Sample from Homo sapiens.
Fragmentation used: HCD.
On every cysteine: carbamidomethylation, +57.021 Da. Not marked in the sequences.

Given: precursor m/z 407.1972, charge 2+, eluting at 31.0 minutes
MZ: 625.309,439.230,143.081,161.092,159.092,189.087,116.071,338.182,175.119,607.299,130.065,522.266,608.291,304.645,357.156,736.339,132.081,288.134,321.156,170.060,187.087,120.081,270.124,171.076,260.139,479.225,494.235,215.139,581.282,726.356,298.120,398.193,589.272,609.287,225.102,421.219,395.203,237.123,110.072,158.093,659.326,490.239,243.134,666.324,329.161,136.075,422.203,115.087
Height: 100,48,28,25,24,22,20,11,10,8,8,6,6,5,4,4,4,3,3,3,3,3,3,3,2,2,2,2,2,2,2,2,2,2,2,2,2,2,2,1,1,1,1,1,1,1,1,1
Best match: STWTYR
Certainty: 99%
Modified residues: none
Chemical formula: C37H52N10O11
Calculated monoisotopic mass: 812.3817 Da
Precursor error: -2.3 ppm
From protein: Exostosin-2 (EXT2, Q93063)
Location: 218-223
Measured neutral mass: 812.380 Da
Residues whose order the peaks leave open: none
Explained peaks: 136.08 imm. Y | 158.09 y1-NH3+ | 159.09 imm. W | 161.09 a2+ | 171.08 b2-H2O+ | 175.12 y1+ | 189.09 b2+ | 260.14 int(TW-CO) | 270.12 int(TW-H2O) | 288.13 int(TW) | 304.65 y4-NH3++ | 321.16 y2-NH3+ | 338.18 y2+ | 357.16 b3-H2O+ | 398.19 parent-H2O++ | 421.22 y3-H2O+ | 422.20 y3-NH3+ | 439.23 y3+ | 607.30 y4-H2O+ | 625.31 y4+ | 726.36 y5+